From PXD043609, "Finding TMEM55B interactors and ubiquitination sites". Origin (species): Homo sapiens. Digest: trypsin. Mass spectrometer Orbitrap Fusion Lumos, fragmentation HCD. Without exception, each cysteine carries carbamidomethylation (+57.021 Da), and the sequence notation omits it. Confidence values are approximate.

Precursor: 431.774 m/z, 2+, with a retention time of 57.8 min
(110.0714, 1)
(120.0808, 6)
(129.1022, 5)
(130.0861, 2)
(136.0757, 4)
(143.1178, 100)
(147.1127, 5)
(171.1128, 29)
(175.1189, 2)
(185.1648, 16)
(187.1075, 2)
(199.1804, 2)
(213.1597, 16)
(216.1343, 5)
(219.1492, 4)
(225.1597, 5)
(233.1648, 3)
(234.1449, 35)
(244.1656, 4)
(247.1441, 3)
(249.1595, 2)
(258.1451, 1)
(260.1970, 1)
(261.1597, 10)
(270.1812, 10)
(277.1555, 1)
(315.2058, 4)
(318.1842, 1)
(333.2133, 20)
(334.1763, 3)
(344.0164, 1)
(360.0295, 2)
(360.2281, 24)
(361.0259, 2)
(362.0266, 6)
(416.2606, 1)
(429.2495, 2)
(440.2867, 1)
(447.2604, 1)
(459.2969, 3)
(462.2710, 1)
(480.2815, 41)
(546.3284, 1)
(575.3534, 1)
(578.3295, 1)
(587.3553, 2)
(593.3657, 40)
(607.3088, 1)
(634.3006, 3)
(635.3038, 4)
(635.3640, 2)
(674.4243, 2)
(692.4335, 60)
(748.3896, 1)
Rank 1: GIVLFVSK (confidence 0.99)
Mods: none
Molecular formula: C42H71N9O10
Theoretical neutral mass: 861.5324 Da
Assigned peaks: 147.1127 -> y1 | 234.1449 -> y2 | 333.2133 -> y3 | 480.2815 -> y4 | 593.3657 -> y5 | 692.4335 -> y6 | 171.1128 -> b2 | 270.1812 -> b3 | 129.1022 -> y1-H2O | 130.0861 -> y1-NH3 | 216.1343 -> y2-H2O | 315.2058 -> y3-H2O | 462.2710 -> y4-H2O | 575.3534 -> y5-H2O | 674.4243 -> y6-H2O | 143.1178 -> a2 | 185.1648 -> internal IV-CO | 187.1075 -> internal VS | 213.1597 -> internal IV | 219.1492 -> internal FV-CO | 233.1648 -> internal LF-CO | 247.1441 -> internal FV | 261.1597 -> internal LF | 334.1763 -> internal FVS | 360.2281 -> internal VLF | 447.2604 -> internal LFVS | 459.2969 -> internal VLFV | 120.0808 -> immonium F